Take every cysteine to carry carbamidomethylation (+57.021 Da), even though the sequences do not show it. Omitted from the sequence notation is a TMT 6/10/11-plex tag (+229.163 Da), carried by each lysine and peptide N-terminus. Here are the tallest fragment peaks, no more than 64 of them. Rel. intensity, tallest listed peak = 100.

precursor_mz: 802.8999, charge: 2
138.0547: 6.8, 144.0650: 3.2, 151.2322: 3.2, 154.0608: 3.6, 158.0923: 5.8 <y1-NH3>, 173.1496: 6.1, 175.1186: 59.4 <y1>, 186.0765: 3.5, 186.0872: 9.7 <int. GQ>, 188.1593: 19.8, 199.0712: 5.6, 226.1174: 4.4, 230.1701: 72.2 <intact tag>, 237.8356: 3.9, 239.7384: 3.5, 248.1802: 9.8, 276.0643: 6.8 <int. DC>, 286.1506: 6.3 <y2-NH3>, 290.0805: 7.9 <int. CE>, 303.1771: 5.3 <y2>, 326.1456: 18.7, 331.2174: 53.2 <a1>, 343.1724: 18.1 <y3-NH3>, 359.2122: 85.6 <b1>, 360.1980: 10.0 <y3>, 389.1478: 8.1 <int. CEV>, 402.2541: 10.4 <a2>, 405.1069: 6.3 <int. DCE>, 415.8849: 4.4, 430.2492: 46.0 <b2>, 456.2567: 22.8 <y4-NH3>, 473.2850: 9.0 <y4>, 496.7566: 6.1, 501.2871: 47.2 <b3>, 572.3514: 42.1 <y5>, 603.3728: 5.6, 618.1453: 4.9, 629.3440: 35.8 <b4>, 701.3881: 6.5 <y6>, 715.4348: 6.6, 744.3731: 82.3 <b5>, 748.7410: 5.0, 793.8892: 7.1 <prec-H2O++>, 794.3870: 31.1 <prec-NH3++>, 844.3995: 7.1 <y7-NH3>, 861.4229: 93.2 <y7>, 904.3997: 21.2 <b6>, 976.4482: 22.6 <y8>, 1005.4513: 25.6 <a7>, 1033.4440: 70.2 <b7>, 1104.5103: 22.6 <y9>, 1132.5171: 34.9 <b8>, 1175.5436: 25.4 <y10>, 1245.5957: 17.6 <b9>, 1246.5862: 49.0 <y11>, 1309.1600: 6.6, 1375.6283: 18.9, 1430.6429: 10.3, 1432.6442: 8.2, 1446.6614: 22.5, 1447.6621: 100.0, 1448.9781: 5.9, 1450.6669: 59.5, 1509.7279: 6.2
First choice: EAAQDCEVLGQR
How sure: confident
Monoisotopic mass: 1603.7827 Da; Precursor mass error: +1.6 ppm; Share of listed intensity explained: 75%; Bonds covered: 11 of 11; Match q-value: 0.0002; Species: Homo sapiens; Precursor neutral mass: 1603.785 Da; Residues whose order the peaks leave open: none

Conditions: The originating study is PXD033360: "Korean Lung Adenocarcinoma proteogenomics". Sample from Homo sapiens. Digestion: trypsin. Fragment spectra were generated by HCD and measured on Q Exactive.